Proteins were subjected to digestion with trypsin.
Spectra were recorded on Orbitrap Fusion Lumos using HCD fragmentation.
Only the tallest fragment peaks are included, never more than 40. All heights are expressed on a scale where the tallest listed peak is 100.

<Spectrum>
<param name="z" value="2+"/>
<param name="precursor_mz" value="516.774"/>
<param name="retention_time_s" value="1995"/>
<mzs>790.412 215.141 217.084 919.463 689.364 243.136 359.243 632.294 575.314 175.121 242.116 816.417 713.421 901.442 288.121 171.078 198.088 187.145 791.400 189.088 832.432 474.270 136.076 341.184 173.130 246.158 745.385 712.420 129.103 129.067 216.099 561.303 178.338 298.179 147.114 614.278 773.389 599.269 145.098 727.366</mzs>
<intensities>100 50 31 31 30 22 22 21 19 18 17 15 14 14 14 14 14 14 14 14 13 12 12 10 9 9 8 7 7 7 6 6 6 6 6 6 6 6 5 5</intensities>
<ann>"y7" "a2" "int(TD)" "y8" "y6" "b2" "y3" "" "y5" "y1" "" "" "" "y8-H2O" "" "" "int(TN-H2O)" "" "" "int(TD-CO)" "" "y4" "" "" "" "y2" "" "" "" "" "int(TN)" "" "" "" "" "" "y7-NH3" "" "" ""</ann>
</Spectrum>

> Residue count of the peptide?
Length: 9 residues.

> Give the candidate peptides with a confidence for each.
LETNTDLAR (prob. 99%)

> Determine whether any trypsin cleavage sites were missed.
Zero.

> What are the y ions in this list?
y1, y2, y3, y4, y5, y6, y7 and y8.

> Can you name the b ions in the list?
b2.

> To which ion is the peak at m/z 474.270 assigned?
Peak at m/z 474.270, assigned y4: the last 4 residues (DLAR), charge 1+.